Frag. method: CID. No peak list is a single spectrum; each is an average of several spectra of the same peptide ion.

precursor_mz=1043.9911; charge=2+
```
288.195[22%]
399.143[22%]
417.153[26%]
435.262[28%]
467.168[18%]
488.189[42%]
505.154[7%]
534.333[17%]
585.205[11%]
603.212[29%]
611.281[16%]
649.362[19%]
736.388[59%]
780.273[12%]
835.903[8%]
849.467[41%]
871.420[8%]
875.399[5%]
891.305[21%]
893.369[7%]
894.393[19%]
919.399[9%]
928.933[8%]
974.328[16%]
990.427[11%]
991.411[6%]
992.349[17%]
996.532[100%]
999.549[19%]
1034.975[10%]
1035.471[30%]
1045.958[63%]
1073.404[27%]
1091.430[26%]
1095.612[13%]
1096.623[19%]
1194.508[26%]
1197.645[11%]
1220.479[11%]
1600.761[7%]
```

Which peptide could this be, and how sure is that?
ETDAADC(+57.02)QTVFLSDVFLR 0.99

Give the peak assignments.
288.195 -> y2, 435.262 -> y3, 534.333 -> y4, 649.362 -> y5, 736.388 -> y6, 849.467 -> y7, 996.532 -> y8, 1095.612 -> y9, 835.903 -> y14(2+), 871.420 -> y15(2+), 928.933 -> y16(2+), 417.153 -> b4, 488.189 -> b5, 603.212 -> b6, 891.305 -> b8, 992.349 -> b9, 1091.430 -> b10, 399.143 -> b4-H2O, 585.205 -> b6-H2O, 974.328 -> b9-H2O, 1073.404 -> b10-H2O, 1220.479 -> b11-H2O, 1034.975 -> precursor-H2O(2+), 1035.471 -> precursor-NH3(2+)

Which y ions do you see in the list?
y2, y3, y4, y5, y6, y7, y8, y9, y14, y15 and y16.

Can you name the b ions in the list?
b4, b5, b6, b8, b9 and b10.